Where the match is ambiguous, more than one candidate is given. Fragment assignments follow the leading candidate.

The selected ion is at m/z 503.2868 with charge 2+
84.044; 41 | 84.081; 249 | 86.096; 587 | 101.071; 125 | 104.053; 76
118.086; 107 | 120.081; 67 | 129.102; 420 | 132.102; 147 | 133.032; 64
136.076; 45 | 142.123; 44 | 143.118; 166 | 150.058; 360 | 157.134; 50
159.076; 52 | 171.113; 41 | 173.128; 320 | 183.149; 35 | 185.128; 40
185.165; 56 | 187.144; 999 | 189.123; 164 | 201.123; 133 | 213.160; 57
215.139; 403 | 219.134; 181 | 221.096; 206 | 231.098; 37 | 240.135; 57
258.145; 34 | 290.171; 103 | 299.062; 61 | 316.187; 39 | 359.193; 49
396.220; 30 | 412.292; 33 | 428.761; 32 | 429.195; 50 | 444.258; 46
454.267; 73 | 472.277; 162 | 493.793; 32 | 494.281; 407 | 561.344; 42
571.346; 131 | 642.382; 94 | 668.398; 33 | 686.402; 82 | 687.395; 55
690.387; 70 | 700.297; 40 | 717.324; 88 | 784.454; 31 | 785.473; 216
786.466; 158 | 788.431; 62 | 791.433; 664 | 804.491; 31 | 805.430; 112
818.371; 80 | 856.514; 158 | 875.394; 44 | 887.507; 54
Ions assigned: 187.144 is a(2) | 791.433 is y(7) | 86.096 is immonium L/I | 494.281 is precursor-H2O++ | 215.139 is b(2) | 150.058 is y(1) | 84.081 is immonium K-NH3 | 785.473 is b(7) | 221.096 is y(2) | 143.118 is int. VA-CO | 472.277 is int. LTEK | 856.514 is b(8) | 686.402 is b(6) | 104.053 is immonium M | 690.387 is y(6) | 213.160 is int. LV | 240.135 is int. EK-H2O | 185.165 is int. LV-CO | 359.193 is int. TEK | 561.344 is y(5) | 84.044 is immonium E-H2O | 171.113 is int. VA | 316.187 is b(3) | 231.098 is int. TE | 258.145 is int. EK | 668.398 is b(6)-H2O | 412.292 is int. KLVA | 428.761 is b(8)++ | 396.220 is y(7)++
Rank 1: TLTEKLVAM, almost certain, 99%
Modifications: none; Mass error: +1.4 ppm; Matched intensity: 62%; Backbone bonds with an ion: 6 of 8; Protein: Transmembrane protein 98 (TMEM98, Q9Y2Y6); Residues: 103-111; Protein's organism: Homo sapiens; Order taken from the database: T1-L2, K5-L6

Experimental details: The specimen is from Homo sapiens. Was there a digestion step? No, the peptides were measured without protease treatment. Mass spectrometer: Orbitrap Fusion. Fragmentation method: HCD.